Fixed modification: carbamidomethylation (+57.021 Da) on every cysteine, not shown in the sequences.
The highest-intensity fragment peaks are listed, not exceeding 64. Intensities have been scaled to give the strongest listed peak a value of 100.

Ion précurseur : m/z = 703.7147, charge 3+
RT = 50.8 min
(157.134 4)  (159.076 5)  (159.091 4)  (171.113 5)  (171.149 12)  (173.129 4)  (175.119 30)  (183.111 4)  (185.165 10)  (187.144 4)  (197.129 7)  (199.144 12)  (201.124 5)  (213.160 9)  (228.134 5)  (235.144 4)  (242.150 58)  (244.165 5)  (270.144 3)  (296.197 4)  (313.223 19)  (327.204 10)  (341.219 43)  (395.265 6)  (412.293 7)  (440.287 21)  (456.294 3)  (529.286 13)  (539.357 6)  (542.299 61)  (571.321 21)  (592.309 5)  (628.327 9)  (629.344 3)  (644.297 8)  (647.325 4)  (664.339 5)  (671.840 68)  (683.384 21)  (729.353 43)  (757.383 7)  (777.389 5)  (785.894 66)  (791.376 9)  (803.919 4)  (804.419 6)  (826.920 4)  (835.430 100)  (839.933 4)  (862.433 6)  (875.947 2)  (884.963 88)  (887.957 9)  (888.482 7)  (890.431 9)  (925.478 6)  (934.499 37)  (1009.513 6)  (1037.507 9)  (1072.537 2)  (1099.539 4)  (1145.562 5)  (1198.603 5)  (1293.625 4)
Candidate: GAIVVVLDSGDGLRGEPLGER
Chance of being right: 0.99
PTMs: none; Calculated mass: 2108.1226 Da; Bond coverage: 11 of 20; Protein match: Oxidoreductase (FRAAL5341, Q0REX8); Organism: Frankia alni; Precursor neutral mass: 2108.122 Da; Residues whose order the peaks leave open: G1-I3, G10-D11, G12-R14, G15-E16, P17-E20
Identified fragments: [(835.430, "y16++"), (884.963, "y17++"), (671.840, "y13++"), (785.894, "y15++"), (542.299, "y10++"), (242.150, "b3+"), (341.219, "b4+"), (729.353, "y14++"), (934.499, "y18++"), (175.119, "y1+"), (440.287, "b5+"), (571.321, "y5+"), (313.223, "a4+"), (199.144, "int. VV"), (171.149, "int. VV-CO"), (185.165, "int. IV-CO"), (213.160, "int. IV"), (628.327, "y12++"), (412.293, "a5+"), (757.383, "y7+"), (539.357, "b6+"), (777.389, "y15-NH3++"), (171.113, "int. GL"), (826.920, "y16-NH3++")]

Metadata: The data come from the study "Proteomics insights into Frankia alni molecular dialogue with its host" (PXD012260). The sample under study is from Frankia alni ACN14a. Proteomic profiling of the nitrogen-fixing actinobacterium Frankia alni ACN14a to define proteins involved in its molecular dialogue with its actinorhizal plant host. Sample details: strain: ACN14a. Protein cleavage by trypsin. Instrument of acquisition: Q Exactive.